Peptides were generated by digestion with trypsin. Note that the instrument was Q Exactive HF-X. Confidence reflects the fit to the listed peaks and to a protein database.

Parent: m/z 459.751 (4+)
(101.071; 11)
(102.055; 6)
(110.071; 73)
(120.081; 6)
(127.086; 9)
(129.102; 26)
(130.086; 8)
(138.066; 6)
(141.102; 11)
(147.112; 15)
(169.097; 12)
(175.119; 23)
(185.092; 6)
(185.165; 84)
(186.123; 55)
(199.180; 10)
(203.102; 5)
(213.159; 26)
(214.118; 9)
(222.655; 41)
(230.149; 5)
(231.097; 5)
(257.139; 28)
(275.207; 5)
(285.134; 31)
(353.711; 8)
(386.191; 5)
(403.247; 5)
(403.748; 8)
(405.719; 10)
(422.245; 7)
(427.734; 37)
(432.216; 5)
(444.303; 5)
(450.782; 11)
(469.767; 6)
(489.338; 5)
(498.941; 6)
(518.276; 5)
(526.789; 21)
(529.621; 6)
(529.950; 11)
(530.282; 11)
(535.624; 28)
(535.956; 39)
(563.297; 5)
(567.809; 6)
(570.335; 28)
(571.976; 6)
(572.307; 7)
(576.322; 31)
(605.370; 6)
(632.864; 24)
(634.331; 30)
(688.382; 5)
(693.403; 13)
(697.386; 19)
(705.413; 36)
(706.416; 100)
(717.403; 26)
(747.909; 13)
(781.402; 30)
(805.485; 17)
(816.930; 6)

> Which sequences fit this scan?
* NVQTEIVNKHNDLRR (confidence 0.99)

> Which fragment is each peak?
{"110.071": "immonium H", "186.123": "a2", "222.655": "y3^2+", "576.322": "y9^2+", "632.864": "y10^2+", "175.119": "y1", "526.789": "y8^2+", "697.386": "y11^2+", "747.909": "y12^2+", "101.071": "immonium Q", "405.719": "y6^2+", "214.118": "b2", "422.245": "y10^3+", "469.767": "y7^2+", "567.809": "y9-17^2+", "102.055": "immonium E", "498.941": "y12^3+", "518.276": "y8-17^2+", "444.303": "y3", "688.382": "y11-18^2+"}

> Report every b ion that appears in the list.
b2.